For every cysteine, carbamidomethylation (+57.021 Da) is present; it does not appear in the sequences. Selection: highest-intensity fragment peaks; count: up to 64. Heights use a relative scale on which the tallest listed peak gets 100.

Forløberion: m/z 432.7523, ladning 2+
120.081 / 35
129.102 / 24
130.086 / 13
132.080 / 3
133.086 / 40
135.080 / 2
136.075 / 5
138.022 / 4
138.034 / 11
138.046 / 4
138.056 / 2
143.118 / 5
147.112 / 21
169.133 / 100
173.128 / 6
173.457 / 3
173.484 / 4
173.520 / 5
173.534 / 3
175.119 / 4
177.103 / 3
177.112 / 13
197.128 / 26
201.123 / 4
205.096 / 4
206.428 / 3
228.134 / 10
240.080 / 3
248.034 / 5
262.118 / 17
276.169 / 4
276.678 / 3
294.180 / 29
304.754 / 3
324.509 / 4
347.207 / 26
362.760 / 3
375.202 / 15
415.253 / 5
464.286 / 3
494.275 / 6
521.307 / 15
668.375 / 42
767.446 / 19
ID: PVFGGLFK, probability 0.99
Formula: C44H65N9O9 | Mass error: -0.6 ppm | Intensity explained: 68% | Backbone bonds with an ion: 6 of 7 | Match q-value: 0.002 | Neutral mass: 863.490 Da
Marked peaks:
m/z 120.081: F immonium
m/z 129.102: y1-H2O
m/z 130.086: y1-NH3
m/z 147.112: y1
m/z 169.133: a2
m/z 177.103: FG-CO internal
m/z 197.128: b2
m/z 205.096: FG internal
m/z 228.134: GGL internal
m/z 262.118: FGG internal
m/z 276.169: y2-H2O
m/z 294.180: y2
m/z 375.202: FGGL internal
m/z 464.286: y4
m/z 521.307: y5
m/z 668.375: y6
m/z 767.446: y7

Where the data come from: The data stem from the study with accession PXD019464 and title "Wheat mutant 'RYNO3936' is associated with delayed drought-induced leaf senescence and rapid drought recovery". Origin (species): Triticum aestivum. The sample: material: leaf. Digest: trypsin. Spectra from Orbitrap Fusion.